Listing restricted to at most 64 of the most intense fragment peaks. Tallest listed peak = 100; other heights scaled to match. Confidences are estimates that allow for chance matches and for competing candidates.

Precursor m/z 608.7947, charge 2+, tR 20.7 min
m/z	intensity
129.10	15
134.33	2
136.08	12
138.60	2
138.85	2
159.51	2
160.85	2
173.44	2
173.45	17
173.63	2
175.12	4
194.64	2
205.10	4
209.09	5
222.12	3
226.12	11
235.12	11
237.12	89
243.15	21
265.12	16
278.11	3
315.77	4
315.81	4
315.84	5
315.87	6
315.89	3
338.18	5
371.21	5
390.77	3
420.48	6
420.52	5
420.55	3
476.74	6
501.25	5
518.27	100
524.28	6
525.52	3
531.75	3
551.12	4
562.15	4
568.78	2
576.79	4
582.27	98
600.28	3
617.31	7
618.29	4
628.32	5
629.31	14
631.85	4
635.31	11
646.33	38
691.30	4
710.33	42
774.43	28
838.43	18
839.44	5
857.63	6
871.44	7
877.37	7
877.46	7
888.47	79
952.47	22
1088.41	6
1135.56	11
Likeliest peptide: TYNKQPM[+15.9949]YR
Est. probability: 99%
Alternatives: none in contention
Calculated mass: 1215.5706 Da | Share of listed intensity explained: 75% | Cleavages seen: 6 of 8 | Species: Homo sapiens | Precursor neutral mass: 1215.575 Da
Fragment matches: immonium Y (136.08), y1 (175.12), internal QP (226.12), a2 (237.12), internal NK (243.15), b2 (265.12), internal YN (278.11), y2 (338.18), internal NKQ (371.21), y7(2+) (476.74), internal KQPM[+15.9949] (501.25), y4-CH4SO (518.27), p-CH4SO(2+) (576.79), y4 (582.27), p-NH3(2+) (600.28), b5-H2O (617.31), b5-NH3 (618.29), b5 (635.31), y5-CH4SO (646.33), y5 (710.33), y6-CH4SO (774.43), y6 (838.43), y7-CH4SO (888.47), y7 (952.47)

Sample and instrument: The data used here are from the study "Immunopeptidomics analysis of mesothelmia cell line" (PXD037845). Organism of origin: Homo sapiens. Was there a digestion step? No, the peptides were measured without protease treatment. The spectra were recorded on Orbitrap Fusion.